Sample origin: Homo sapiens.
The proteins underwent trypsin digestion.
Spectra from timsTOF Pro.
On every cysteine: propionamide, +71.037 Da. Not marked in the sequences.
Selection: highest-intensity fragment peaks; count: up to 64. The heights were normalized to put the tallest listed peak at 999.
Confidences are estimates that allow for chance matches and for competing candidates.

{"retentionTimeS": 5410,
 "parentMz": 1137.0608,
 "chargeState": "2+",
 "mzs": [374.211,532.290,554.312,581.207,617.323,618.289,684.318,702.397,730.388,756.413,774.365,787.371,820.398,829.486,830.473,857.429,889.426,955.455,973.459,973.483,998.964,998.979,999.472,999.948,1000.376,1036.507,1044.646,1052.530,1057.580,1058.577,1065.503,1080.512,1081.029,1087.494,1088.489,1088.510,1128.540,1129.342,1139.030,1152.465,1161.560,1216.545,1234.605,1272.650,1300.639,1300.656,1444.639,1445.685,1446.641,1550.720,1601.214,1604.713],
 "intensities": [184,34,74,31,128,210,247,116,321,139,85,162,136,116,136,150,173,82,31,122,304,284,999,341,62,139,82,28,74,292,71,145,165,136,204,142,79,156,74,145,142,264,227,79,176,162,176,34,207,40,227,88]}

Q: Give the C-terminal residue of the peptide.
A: Lysine, K.

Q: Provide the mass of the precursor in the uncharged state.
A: 2272.107 Da, which is the difference m/z − 1.00728 multiplied by 2.

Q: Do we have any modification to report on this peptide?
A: No modification to report.

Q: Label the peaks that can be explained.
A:
973.459  y(8)
1087.494  y(9) +N
1216.545  y(10) +E
1444.639  y(12) +EV
857.429  y(15)++ +GIV
998.979  y(17)++ +PW
1080.512  y(18)++ +Y
374.211  b(3) +LYP
730.388  b(6) +WGI
1057.580  b(9) +VEV
1300.656  b(11) +EN
955.455  y(8)-H2O
820.398  y(14)-NH3++
702.397  a(6)
1128.540  precursor-NH3++

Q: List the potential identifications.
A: LYPWGIVEVENPGHCDFVK, probability 99%

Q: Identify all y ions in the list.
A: y8, y9, y10, y12, y15, y17 and y18.